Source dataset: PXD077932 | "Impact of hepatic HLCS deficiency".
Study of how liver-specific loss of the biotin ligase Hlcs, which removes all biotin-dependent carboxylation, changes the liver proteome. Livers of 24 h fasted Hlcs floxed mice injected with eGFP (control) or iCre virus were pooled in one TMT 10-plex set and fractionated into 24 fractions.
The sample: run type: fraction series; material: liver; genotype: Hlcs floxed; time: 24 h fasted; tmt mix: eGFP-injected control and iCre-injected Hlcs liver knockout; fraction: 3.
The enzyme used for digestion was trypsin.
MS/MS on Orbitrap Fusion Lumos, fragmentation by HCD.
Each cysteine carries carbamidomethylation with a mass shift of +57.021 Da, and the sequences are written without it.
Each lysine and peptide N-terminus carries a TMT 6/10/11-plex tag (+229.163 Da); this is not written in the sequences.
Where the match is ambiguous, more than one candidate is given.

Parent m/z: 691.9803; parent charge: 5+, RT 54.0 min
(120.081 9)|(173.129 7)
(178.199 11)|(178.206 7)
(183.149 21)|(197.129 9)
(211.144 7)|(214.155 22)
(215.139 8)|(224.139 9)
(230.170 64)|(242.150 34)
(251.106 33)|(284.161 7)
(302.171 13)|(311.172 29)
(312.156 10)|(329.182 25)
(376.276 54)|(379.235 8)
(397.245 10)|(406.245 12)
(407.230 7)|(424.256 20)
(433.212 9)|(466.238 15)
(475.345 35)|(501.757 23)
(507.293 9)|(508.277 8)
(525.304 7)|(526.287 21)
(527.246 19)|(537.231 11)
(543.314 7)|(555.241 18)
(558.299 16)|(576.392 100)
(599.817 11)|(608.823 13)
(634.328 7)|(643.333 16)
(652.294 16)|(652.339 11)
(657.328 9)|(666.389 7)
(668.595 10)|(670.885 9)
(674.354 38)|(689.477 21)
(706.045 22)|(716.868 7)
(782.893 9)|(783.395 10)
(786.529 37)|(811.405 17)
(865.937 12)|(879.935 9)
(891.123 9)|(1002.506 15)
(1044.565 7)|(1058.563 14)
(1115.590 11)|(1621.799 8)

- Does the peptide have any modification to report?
  None.

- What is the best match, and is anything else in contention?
  1. RSEAEEAITSFNGHKPPGSSEPITVK - almost certain

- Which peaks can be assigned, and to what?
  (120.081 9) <imm(F)>|(173.129 7) <?>
(178.199 11) <?>|(178.206 7) <?>
(183.149 21) <int. PI-CO>|(197.129 9) <int. IT-H2O>
(211.144 7) <int. PI>|(214.155 22) <?>
(215.139 8) <int. IT>|(224.139 9) <?>
(230.170 64) <whole tag>|(242.150 34) <?>
(251.106 33) <?>|(284.161 7) <int. ITS-H2O>
(302.171 13) <int. ITS>|(311.172 29) <?>
(312.156 10) <?>|(329.182 25) <?>
(376.276 54) <y1>|(379.235 8) <?>
(397.245 10) <?>|(406.245 12) <?>
(407.230 7) <?>|(424.256 20) <?>
(433.212 9) <?>|(466.238 15) <b6++>
(475.345 35) <y2>|(501.757 23) <b7++>
(507.293 9) <?>|(508.277 8) <?>
(525.304 7) <?>|(526.287 21) <?>
(527.246 19) <?>|(537.231 11) <?>
(543.314 7) <?>|(555.241 18) <int. PPGSSE>
(558.299 16) <b8++>|(576.392 100) <y3>
(599.817 11) <b9-H2O++>|(608.823 13) <b9++>
(634.328 7) <?>|(643.333 16) <b10-H2O++>
(652.294 16) <?>|(652.339 11) <b10++>
(657.328 9) <?>|(666.389 7) <int. NGHK>
(668.595 10) <?>|(670.885 9) <y11++>
(674.354 38) <?>|(689.477 21) <y4>
(706.045 22) <b15+++>|(716.868 7) <b11-H2O++>
(782.893 9) <b12++>|(783.395 10) <b12++ iso1>
(786.529 37) <y5>|(811.405 17) <b13++>
(865.937 12) <?>|(879.935 9) <b14++>
(891.123 9) <?>|(1002.506 15) <b7>
(1044.565 7) <?>|(1058.563 14) <b15++>
(1115.590 11) <b8>|(1621.799 8) <b13>

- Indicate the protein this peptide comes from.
  ELAV-like protein 1 (Elavl1, P70372), residues 157 to 182.

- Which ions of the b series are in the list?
  b6, b7, b8, b9, b10, b12, b13, b14 and b15.